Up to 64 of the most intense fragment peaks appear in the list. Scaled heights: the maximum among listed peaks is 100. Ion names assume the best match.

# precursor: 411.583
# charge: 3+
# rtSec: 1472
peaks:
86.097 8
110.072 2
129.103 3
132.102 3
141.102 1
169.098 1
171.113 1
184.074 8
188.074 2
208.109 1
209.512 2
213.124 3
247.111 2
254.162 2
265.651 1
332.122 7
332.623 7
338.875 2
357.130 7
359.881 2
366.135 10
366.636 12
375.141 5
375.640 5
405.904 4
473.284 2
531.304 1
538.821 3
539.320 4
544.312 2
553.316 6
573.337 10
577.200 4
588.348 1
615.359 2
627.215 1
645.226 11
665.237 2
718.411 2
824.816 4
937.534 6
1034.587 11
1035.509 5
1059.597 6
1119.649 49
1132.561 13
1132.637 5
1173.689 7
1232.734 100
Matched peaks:
86.097: imm. L/I
110.072: imm. H
132.102: y1
254.162: b2
265.651: b4-NH3^2+
405.904: prec-NH3^3+
538.821: y9^2+
573.337: y5
1059.597: y9-NH3
1232.734: prec
Best candidate: RPRHLPTRSL
Match confidence: 0.90
Modifications: none
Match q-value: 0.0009
Source protein: 18S rRNA aminocarboxypropyltransferase (TSR3, Q9UJK0)
Species: Homo sapiens
Residues whose order the peaks leave open: R3-L5, P6-S9

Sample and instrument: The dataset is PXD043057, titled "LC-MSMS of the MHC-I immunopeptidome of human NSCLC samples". The sample material stems from Homo sapiens. Experimental condition: material: lung tumor tissue; clinical group: non-small cell lung carcinoma; extract: MHC class I immunoprecipitation (W6/32), eluted peptides. Was there a digestion step? No, the peptides were measured without protease treatment. Acquired on orbitrap.